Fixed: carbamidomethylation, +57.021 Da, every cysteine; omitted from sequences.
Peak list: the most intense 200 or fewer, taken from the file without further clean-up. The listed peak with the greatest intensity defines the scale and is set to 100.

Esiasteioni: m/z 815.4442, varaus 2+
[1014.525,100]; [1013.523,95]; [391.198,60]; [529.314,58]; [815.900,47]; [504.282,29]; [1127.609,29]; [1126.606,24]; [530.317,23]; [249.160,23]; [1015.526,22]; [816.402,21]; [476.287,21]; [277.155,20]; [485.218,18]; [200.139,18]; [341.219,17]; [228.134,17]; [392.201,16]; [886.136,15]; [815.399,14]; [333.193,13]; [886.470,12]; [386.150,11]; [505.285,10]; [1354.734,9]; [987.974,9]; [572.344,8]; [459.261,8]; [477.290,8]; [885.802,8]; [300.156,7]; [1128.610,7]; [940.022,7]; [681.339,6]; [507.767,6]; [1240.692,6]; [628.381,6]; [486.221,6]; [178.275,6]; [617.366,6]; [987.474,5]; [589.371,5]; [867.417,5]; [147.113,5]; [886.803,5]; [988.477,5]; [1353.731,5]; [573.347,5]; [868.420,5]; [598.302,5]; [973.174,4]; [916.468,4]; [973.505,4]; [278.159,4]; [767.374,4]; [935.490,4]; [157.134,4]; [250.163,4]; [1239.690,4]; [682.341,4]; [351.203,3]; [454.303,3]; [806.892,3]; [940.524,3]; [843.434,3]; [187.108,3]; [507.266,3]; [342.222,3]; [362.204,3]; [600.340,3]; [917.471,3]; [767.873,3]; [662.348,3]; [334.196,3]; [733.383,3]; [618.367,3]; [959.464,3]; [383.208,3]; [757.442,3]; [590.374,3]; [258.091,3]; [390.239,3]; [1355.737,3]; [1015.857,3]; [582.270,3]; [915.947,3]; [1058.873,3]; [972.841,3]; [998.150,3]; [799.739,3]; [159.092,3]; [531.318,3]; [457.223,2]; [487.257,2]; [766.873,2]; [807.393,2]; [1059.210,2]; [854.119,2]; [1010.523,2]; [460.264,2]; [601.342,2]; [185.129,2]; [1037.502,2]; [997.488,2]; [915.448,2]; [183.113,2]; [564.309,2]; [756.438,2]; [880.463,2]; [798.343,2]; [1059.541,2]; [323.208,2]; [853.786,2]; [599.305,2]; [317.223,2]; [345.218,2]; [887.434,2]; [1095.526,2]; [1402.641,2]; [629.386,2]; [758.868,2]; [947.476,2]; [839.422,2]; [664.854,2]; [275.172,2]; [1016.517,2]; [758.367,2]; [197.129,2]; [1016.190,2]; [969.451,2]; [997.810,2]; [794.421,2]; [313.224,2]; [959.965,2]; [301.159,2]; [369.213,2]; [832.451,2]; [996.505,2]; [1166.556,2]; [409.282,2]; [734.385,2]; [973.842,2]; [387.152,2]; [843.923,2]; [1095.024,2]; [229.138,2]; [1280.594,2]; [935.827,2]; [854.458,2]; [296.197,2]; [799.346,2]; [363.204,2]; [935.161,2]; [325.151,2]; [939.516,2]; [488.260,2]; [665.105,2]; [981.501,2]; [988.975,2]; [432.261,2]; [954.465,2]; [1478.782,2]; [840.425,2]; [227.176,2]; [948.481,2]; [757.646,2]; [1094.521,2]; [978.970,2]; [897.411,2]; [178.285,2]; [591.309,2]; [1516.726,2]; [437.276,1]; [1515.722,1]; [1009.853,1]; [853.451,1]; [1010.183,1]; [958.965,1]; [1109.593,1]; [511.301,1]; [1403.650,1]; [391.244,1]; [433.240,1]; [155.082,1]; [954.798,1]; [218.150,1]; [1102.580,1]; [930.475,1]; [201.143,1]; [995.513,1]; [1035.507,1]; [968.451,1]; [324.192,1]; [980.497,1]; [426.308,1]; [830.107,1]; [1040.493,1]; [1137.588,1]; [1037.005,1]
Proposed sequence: YLNILPCQVPVWK (0.99)
Modifications: only the fixed ones
Chemical formula: C78H120N18O18S
Calculated mass: 1628.8749 Da
Bond coverage: 11 of 12
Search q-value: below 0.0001
Interpreted peaks:
1014.53: y8 iso1
1013.52: y8
391.20: b3
529.31: y4
504.28: b4
1127.61: y9 iso1
1126.61: y9
530.32: y4 iso1
249.16: a2
1015.53: y8 iso2
476.29: a4
277.16: b2
485.22: PCQV internal
200.14: LN-CO internal
341.22: LNI internal
228.13: LN internal
392.20: b3 iso1
333.19: y2
386.15: PCQ internal
505.29: b4 iso1
477.29: a4 iso1
1128.61: y9 iso2
681.34: PCQVPV internal
628.38: y5
486.22: PCQV internal iso1
617.37: b5
589.37: a5
147.11: y1
1353.73: y11
916.47: y7
278.16: b2 iso1
250.16: a2 iso1
1239.69: y10
682.34: PCQVPV internal iso1
454.30: LNIL internal
507.27: y8 2+
342.22: LNI internal iso1
600.34: b5-NH3
917.47: y7 iso1
334.20: y2 iso1
618.37: b5 iso1
383.21: PVW internal
590.37: a5 iso1
258.09: PC internal
582.27: PCQVP internal
159.09: Imm-W
531.32: y4 iso2
487.26: b4-NH3
601.34: b5-NH3 iso1
756.44: y6
629.39: y5 iso1
197.13: VP internal
996.51: y8-NH3
387.15: PCQ internal iso1
229.14: LN internal iso1
296.20: VPV internal
488.26: b4-NH3 iso1
432.26: y3
227.18: IL internal
511.30: y4-H2O
201.14: LN-CO internal iso1

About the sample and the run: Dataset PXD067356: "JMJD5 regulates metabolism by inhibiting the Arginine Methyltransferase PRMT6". The study's record names Homo sapiens and Mus musculus. The sample: genotype: JMJD5 catalytically dead mutant. Enzyme used for proteolysis: trypsin. Note that the data were acquired on Orbitrap Fusion Lumos with HCD fragmentation.